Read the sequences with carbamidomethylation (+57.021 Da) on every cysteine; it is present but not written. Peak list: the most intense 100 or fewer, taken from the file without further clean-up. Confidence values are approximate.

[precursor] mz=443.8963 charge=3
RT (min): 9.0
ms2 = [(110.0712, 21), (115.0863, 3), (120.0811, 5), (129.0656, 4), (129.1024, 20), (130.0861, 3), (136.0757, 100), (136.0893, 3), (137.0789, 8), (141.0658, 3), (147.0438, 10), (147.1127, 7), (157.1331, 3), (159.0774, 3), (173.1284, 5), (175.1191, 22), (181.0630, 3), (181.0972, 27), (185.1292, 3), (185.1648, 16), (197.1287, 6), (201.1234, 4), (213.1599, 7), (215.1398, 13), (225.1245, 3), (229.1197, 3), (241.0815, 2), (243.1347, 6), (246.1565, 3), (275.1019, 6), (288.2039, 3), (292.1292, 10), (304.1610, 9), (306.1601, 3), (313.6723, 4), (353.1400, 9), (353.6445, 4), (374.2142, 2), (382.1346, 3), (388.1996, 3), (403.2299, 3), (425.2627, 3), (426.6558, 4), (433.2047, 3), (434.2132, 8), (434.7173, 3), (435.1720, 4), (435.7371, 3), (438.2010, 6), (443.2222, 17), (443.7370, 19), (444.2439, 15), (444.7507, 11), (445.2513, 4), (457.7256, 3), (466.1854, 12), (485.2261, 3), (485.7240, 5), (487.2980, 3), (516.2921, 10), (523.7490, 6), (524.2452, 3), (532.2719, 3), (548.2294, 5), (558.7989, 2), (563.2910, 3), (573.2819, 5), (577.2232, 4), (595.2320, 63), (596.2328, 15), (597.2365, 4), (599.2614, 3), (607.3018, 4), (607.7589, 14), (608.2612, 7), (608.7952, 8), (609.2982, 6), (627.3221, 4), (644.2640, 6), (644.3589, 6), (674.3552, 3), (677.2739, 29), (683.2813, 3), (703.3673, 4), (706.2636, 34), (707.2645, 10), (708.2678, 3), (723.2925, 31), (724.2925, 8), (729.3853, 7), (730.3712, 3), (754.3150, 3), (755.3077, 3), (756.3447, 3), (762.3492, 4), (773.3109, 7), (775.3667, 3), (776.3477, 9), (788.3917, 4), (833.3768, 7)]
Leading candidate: IAVDQEGKDQAR
Certainty: highly likely, 90%
Modified residues: none; Chemical formula: C54H92N18O21; Precursor error: -1.0 ppm; Matched intensity: 7%; Backbone bonds with an ion: 7 of 11; Protein: Ras and Rab interactor 1 (Rin1, Q921Q7); Residues: 733-744; Organism: Mus musculus
Assigned peaks: {"175.12": "y1", "608.80": "y11++", "609.30": "y11++ isotope", "523.75": "y9++", "573.28": "y10++", "457.73": "y8-NH3++", "246.16": "y2", "157.13": "a2", "185.13": "b2", "674.36": "y6", "374.21": "y3"}

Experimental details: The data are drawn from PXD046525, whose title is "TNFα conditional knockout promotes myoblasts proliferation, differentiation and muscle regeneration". The sample derives from Mus musculus. Digestion: trypsin. MS instrument: Orbitrap Exploris 480 | fragmentation: HCD.